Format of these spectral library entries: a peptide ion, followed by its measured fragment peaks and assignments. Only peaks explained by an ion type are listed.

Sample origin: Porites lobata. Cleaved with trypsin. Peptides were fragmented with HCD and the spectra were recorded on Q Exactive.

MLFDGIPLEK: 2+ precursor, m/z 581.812
84.045 5 Imm-E-H2O
84.081 7 Imm-K-NH3
86.097 77 Imm-L/I
102.055 6 Imm-E
104.053 30 Imm-M
120.081 54 Imm-F
129.102 8 y(1)-H2O
130.086 5 y(1)-NH3
147.113 10 y(1)
183.149 13 int IP-CO
211.144 9 int IP
217.137 100 a(2)
233.165 14 int LF-CO
245.132 28 b(2)
258.145 5 y(2)-H2O
261.160 6 int LF
276.155 8 y(2)
320.124 6 int FDG
340.186 10 int PLE
486.292 55 y(4)
656.397 12 y(6)
771.424 13 y(7)
918.492 22 y(8)
Estimated probability: 99%

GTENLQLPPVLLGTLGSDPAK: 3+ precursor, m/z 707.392
147.113 20 y(1)
171.113 9 int LG
185.165 14 int VL-CO
201.123 40 y(2)-NH3
213.160 12 int VL
242.150 14 int LQ
294.181 24 int PPV
315.203 100 y(3)
407.265 28 int LPPV
498.218 11 b(5)-NH3
515.246 16 b(5)
517.262 14 y(5)
520.349 17 int PPVLL
574.283 84 y(6)
626.275 12 b(6)-NH3
673.887 46 y(14)-H2O++
682.893 39 y(14)++
687.367 24 y(7)
738.378 14 b(7)-H2O
739.362 27 b(7)-NH3
756.388 24 b(7)
788.415 17 y(8)
827.425 18 y(9)-H2O
845.436 73 y(9)
940.507 9 y(10)-H2O
958.519 17 y(10)
1049.562 22 b(10)
1071.602 11 y(11)
1162.647 19 b(11)
Estimated probability: 99%

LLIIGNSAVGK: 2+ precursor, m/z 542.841
84.081 3 Imm-K-NH3
86.097 100 Imm-L/I
129.102 6 y(1)-H2O
147.113 4 y(1)
187.107 3 y(2)-NH3
199.180 73 a(2)
204.134 7 y(2)
227.175 65 b(2)
303.202 7 y(3)
340.259 12 b(3)
374.240 2 y(4)
632.336 32 y(7)
745.420 28 y(8)
858.503 19 y(9)
Estimated probability: 99%

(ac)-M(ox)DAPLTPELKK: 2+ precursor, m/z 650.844
129.102 14 y(1)-H2O
130.086 6 y(1)-NH3
147.113 16 y(1)
162.058 7 a(1)
190.053 74 b(1)
241.082 7 b(2)-CH4SO
305.080 100 b(2)
312.191 10 int PLT
340.186 6 int PEL
376.117 20 b(3)
463.289 23 y(8)++
468.281 6 int PELK
614.387 28 y(5)
618.846 6 p-CH4SO++
715.435 12 y(6)
925.571 73 y(8)
1111.634 14 y(10)
Estimated probability: 98%

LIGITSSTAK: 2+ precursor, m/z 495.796
74.061 3 Imm-T
84.081 3 Imm-K-NH3
86.097 100 Imm-L/I
129.102 5 y(1)-H2O
130.086 2 y(1)-NH3
143.118 3 int IG-CO
147.113 8 y(1)
171.112 2 int IG
199.180 76 a(2)
201.123 3 y(2)-NH3
215.139 3 int IT
218.150 4 y(2)
227.175 15 b(2)
284.197 9 b(3)
493.262 3 y(5)
594.310 13 y(6)
707.392 3 y(7)
764.414 42 y(8)
877.493 3 y(9)
Estimated probability: 99%

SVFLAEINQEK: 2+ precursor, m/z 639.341
120.081 100 Imm-F
129.102 12 y(1)-H2O
130.086 8 y(1)-NH3
147.113 16 y(1)
157.134 13 int LA-CO
159.113 88 a(2)
185.128 23 int LA
187.108 59 b(2)
215.139 10 int EI-CO
233.165 51 int FL-CO
243.134 13 int EI
261.160 24 int FL
276.155 8 y(2)
334.176 44 b(3)
518.258 21 y(4)
631.342 20 y(5)
760.383 27 y(6)
831.420 75 y(7)
944.505 24 y(8)
1091.573 18 y(9)
Estimated probability: 99%